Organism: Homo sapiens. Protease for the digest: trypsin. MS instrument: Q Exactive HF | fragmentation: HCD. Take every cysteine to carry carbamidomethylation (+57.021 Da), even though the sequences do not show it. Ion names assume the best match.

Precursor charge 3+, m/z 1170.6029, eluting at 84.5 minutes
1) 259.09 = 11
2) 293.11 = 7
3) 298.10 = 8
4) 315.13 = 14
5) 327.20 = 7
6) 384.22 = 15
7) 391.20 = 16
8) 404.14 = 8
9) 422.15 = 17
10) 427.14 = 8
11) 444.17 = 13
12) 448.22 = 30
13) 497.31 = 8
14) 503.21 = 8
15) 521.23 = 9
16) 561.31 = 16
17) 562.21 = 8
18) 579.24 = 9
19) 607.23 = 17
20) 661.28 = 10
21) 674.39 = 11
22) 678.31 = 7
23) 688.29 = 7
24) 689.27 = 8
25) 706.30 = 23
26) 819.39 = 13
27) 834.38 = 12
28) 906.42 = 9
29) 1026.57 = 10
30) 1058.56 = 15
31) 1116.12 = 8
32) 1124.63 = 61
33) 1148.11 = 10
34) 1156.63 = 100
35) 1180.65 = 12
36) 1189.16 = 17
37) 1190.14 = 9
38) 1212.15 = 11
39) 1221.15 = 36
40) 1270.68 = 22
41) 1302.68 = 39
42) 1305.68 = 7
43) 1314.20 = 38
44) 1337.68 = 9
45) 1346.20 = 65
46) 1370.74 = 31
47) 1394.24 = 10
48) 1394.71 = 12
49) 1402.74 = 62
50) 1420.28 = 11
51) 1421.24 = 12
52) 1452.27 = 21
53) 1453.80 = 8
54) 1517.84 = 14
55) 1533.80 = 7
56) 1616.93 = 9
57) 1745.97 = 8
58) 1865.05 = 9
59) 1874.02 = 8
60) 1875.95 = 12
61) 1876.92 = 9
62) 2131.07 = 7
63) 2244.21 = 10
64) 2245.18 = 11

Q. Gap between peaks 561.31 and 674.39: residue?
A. The separation is 113.08, consistent with leucine or isoleucine (L/I) at residue mass 113.08.

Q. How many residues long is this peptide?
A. Number of residues: 30.

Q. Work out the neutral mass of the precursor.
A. 3508.787 Da, found by subtracting 1.00728 from the m/z and multiplying the difference by 3.

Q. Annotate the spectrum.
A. 259.09 int EE, 293.11 int EY, 298.10 b3-NH3, 315.13 b3, 327.20 y3-CH4SO, 384.22 y4-CH4SO, 391.20 y3, 404.14 int EEY-H2O, 422.15 int EEY, 427.14 b4-NH3, 444.17 b4, 448.22 y4, 497.31 y5-CH4SO, 521.23 int EEYV, 561.31 y5, 579.24 a5, 607.23 b5, 674.39 y6, 678.31 a6, 688.29 b6-H2O, 689.27 b6-NH3, 706.30 b6, 819.39 b7, 906.42 b8, 1026.57 y18-CH4SO++, 1058.56 y18++, 1124.63 y20-CH4SO++, 1148.11 y20-NH3++, 1156.63 y20++, 1212.15 y21-H2O++, 1221.15 y21++, 1270.68 y22-CH4SO++, 1302.68 y22++, 1314.20 y23-CH4SO++, 1337.68 y23-NH3++, 1346.20 y23++, 1370.74 y24-CH4SO++, 1402.74 y24++, 1420.28 y25-CH4SO++, 1452.27 y25++, 1517.84 y13, 1533.80 y26++, 1616.93 y14, 1745.97 y15, 1874.02 y16

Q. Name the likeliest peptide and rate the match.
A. GQEEYVLSYEPVNQQEVNYTRPVIILGPM[+15.9949]K
Match probability: 99%

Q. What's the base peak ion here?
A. The annotation at m/z 1156.63 is y20++, which stands for the last 20 residues (PVNQQEVNYTRPVIILGPMK), charge 2+.

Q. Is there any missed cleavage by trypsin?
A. No missed cleavages.

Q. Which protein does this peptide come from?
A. Disks large homolog 1 (DLG1, Q12959), residues 695 to 724.

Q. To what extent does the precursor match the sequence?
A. Compared with the calculated m/z (1170.5922), the error amounts to +9.1 ppm.